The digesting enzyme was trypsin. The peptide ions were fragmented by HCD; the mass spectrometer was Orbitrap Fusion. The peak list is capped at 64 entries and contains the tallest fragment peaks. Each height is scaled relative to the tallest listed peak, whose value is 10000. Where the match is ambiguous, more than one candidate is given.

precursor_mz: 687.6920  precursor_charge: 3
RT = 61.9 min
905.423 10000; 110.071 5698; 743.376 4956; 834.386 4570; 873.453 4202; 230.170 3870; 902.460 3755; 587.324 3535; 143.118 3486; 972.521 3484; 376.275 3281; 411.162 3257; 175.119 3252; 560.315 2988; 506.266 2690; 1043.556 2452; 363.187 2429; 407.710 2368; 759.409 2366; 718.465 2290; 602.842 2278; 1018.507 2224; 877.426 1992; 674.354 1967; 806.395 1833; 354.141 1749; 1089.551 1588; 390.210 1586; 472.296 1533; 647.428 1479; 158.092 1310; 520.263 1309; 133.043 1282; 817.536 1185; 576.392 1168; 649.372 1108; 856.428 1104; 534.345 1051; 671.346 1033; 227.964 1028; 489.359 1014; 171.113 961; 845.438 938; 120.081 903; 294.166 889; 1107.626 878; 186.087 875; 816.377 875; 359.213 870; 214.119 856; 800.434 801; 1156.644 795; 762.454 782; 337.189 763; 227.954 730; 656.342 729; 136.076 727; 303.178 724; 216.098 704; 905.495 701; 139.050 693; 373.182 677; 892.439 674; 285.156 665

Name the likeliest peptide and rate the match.
[+229.1629]-ELDSC[+57.0215]ALAVNAQGLSQR, 0.99

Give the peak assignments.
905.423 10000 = b6; 110.071 5698 = unassigned; 743.376 4956 = unassigned; 834.386 4570 = b5; 873.453 4202 = y8; 230.170 3870 = tag ion; 902.460 3755 = unassigned; 587.324 3535 = b3; 143.118 3486 = internal-AV-CO; 972.521 3484 = y9; 376.275 3281 = unassigned; 411.162 3257 = unassigned; 175.119 3252 = y1; 560.315 2988 = y5; 506.266 2690 = unassigned; 1043.556 2452 = y10; 363.187 2429 = unassigned; 407.710 2368 = unassigned; 759.409 2366 = y7; 718.465 2290 = unassigned; 602.842 2278 = unassigned; 1018.507 2224 = b7; 877.426 1992 = a6; 674.354 1967 = b4; 806.395 1833 = a5; 354.141 1749 = unassigned; 1089.551 1588 = b8; 390.210 1586 = y3; 472.296 1533 = b2; 647.428 1479 = unassigned; 158.092 1310 = y1-NH3; 520.263 1309 = unassigned; 133.043 1282 = immonium C(cam); 817.536 1185 = unassigned; 576.392 1168 = unassigned; 649.372 1108 = unassigned; 856.428 1104 = y8-NH3; 534.345 1051 = unassigned; 671.346 1033 = y6-NH3; 227.964 1028 = unassigned; 489.359 1014 = unassigned; 171.113 961 = internal-AV; 845.438 938 = unassigned; 120.081 903 = unassigned; 294.166 889 = unassigned; 1107.626 878 = unassigned; 186.087 875 = internal-NA; 816.377 875 = b5-H2O; 359.213 870 = b1; 214.119 856 = internal-VN; 800.434 801 = unassigned; 1156.644 795 = y11; 762.454 782 = unassigned; 337.189 763 = unassigned; 227.954 730 = unassigned; 656.342 729 = b4-H2O; 136.076 727 = unassigned; 303.178 724 = y2; 216.098 704 = internal-SQ; 905.495 701 = unassigned; 139.050 693 = unassigned; 373.182 677 = y3-NH3; 892.439 674 = unassigned; 285.156 665 = internal-AVN

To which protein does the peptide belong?
Rhea, isoform B (rhea, Q9VSL8), residues 1681 to 1697; number of other genes with the same peptide: 1.

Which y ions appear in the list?
y1, y2, y3, y5, y7, y8, y9, y10 and y11.

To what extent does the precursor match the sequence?
The error is +0.9 ppm, given a calculated m/z of 687.6914.

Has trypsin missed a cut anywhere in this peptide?
No missed cleavages.